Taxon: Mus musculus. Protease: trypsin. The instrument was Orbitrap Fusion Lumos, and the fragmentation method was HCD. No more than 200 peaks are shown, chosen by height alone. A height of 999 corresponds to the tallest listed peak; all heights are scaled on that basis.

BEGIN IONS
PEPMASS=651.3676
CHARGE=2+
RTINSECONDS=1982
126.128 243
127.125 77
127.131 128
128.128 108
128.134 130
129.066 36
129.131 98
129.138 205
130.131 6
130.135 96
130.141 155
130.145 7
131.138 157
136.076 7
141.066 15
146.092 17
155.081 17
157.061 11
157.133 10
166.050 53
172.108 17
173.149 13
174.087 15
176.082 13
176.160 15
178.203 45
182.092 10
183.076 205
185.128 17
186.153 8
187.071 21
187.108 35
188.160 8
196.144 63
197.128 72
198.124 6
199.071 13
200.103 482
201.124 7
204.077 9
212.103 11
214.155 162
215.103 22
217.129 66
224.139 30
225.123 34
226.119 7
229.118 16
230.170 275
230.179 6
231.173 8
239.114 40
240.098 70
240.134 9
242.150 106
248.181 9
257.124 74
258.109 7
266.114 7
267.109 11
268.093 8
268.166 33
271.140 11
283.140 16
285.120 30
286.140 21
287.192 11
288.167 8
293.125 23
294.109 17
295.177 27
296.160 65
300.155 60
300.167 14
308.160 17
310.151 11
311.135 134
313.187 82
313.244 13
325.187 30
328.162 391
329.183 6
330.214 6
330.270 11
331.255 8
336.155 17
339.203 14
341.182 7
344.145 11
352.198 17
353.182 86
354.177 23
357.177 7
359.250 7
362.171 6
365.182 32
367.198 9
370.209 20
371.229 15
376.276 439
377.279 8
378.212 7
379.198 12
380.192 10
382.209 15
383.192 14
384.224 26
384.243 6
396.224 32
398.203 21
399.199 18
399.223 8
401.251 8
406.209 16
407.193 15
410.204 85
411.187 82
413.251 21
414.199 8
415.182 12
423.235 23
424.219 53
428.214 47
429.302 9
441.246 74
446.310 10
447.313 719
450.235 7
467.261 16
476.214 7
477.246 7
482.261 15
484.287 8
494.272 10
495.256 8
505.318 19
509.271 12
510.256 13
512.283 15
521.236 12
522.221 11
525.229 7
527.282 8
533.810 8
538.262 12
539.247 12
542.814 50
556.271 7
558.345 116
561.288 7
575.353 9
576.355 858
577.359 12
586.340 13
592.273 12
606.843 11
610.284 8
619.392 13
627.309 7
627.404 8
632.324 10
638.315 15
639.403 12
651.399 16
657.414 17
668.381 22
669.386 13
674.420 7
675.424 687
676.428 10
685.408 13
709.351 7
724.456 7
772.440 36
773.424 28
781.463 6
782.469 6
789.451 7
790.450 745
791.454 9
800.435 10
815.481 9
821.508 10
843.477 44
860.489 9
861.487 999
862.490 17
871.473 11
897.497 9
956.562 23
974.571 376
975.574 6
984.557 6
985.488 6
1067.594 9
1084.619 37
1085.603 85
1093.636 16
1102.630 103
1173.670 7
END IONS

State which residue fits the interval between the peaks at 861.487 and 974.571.
It works out to 113.084, which fits leucine or isoleucine (L/I) (residue mass 113.084).

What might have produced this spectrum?
AQQLADVEAK(+229.16)
Est. probability: 99%

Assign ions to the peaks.
126.128 [reporter ion]; 127.125 [reporter ion]; 127.131 [reporter ion]; 128.128 [reporter ion]; 128.134 [reporter ion]; 129.131 [reporter ion]; 129.138 [reporter ion]; 130.131 [reporter ion]; 130.135 [reporter ion]; 130.141 [reporter ion]; 130.145 [reporter ion]; 131.138 [reporter ion]; 157.133 [internal LA-CO]; 172.108 [a2]; 182.092 [b2-H2O]; 183.076 [b2-NH3]; 185.128 [internal LA]; 187.071 [internal AD]; 187.108 [internal DV-CO]; 200.103 [b2]; 201.124 [internal VE-CO]; 214.155 [internal QL-CO]; 215.103 [internal DV]; 229.118 [internal VE]; 230.170 [tag ion]; 231.173 [tag ion isotope]; 242.150 [internal QL]; 257.124 [internal QQ]; 286.140 [internal ADV]; 300.155 [internal LAD]; 300.167 [a3]; 310.151 [b3-H2O]; 311.135 [b3-NH3]; 313.187 [internal QLA]; 328.162 [b3]; 344.145 [internal DVE]; 359.250 [y1-NH3]; 370.209 [internal QQL]; 376.276 [y1]; 377.279 [y1 isotope]; 399.223 [internal LADV]; 413.251 [a4]; 415.182 [internal ADVE]; 423.235 [b4-H2O]; 424.219 [b4-NH3]; 428.214 [internal QLAD]; 429.302 [y2-H2O]; 441.246 [b4]; 447.313 [y2]; 484.287 [a5]; 494.272 [b5-H2O]; 495.256 [b5-NH3]; 512.283 [b5]; 542.814 [y8-H2O²⁺]; 558.345 [y3-H2O]; 576.355 [y3]; 577.359 [y3 isotope]; 606.843 [y9-H2O²⁺]; 610.284 [b6-NH3]; 627.309 [b6]; 657.414 [y4-H2O]; 675.424 [y4]; 676.428 [y4 isotope]; 709.351 [b7-NH3]; 772.440 [y5-H2O]; 773.424 [y5-NH3]; 790.450 [y5]; 791.454 [y5 isotope]; 843.477 [y6-H2O]; 861.487 [y6]; 862.490 [y6 isotope]; 956.562 [y7-H2O]; 974.571 [y7]; 975.574 [y7 isotope]; 1084.619 [y8-H2O]; 1085.603 [y8-NH3]; 1102.630 [y8]